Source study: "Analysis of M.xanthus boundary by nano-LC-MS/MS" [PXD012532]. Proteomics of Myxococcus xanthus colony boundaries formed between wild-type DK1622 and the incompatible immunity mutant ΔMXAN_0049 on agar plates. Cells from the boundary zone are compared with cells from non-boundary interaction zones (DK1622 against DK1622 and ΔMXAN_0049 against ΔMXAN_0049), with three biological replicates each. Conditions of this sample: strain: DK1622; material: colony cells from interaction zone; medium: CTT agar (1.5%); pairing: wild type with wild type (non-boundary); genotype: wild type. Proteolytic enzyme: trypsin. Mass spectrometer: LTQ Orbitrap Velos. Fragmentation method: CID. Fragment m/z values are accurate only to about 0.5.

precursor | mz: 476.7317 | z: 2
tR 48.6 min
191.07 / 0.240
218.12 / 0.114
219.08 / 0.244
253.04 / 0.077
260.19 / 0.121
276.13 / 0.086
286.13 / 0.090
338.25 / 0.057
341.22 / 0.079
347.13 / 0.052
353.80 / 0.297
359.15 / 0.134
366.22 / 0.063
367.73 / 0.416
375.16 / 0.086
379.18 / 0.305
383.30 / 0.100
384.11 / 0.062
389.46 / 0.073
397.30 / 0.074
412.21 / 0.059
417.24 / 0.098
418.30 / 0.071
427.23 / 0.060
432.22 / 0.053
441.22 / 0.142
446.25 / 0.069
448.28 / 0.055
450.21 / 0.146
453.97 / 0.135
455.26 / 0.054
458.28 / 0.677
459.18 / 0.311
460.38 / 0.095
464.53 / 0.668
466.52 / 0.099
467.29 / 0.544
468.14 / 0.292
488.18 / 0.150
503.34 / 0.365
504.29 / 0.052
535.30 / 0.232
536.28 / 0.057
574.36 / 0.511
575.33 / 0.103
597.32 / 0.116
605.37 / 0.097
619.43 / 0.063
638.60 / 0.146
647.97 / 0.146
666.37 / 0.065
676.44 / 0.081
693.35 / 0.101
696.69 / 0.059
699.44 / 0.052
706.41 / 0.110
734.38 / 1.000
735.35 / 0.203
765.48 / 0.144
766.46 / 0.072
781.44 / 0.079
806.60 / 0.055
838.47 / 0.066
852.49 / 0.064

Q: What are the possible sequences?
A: {"AFC(cam)AGADLK": "99%"}

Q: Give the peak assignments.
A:
m/z 191.07: a2+
m/z 219.08: b2+
m/z 260.19: y2+
m/z 367.73: y7++
m/z 375.16: y3+
m/z 379.18: b3+
m/z 432.22: b4-H2O+
m/z 441.22: y8++
m/z 446.25: y4+
m/z 450.21: b4+
m/z 467.29: precursor-H2O++
m/z 503.34: y5+
m/z 504.29: y5+ 13C
m/z 574.36: y6+
m/z 575.33: y6+ 13C
m/z 693.35: b7+
m/z 734.38: y7+
m/z 735.35: y7+ 13C

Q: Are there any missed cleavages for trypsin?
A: Missed sites: 0.

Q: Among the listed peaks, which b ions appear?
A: b2, b3, b4 and b7.

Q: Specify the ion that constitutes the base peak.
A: m/z: 734.38 | Ion: y7+ | Description: the last 7 residues (CAGADLK), charge 1+